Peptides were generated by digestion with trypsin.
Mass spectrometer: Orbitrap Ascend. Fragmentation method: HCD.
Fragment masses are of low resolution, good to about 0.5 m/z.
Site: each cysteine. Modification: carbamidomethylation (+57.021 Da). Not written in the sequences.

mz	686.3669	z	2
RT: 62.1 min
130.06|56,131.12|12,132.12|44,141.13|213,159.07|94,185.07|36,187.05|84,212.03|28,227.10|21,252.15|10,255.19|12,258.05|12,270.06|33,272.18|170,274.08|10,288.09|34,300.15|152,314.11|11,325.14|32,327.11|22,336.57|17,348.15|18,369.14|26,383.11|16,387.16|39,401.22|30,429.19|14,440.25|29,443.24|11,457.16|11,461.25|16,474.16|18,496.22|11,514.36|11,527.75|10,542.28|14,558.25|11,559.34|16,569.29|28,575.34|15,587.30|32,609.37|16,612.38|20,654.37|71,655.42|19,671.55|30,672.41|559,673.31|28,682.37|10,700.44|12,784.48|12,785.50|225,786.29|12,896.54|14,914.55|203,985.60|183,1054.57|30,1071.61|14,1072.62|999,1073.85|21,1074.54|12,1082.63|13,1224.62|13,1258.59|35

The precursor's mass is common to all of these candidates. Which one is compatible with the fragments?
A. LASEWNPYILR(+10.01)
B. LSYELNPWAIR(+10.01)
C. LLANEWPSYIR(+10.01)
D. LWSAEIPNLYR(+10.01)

Option D: LWSAEIPNLYR(+10.01). Per candidate, the matched b and y ions number 9 for A, 6 for B, 5 for C and 15 for D.

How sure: 99%
Peak labels:
y9 1072.62
y5 672.41
y6 785.50
y7 914.55
y8 985.60
a2 272.18
b2 300.15
imm(W) 159.07
y5-H2O 654.37
b3 387.16
y1 185.07
y10 1258.59
b5 587.30
y9-H2O 1054.57
b4-H2O 440.25
b5-H2O 569.29
y5 M+1 673.31
b3-H2O 369.14
y3 461.25
y4 575.34
b6 700.44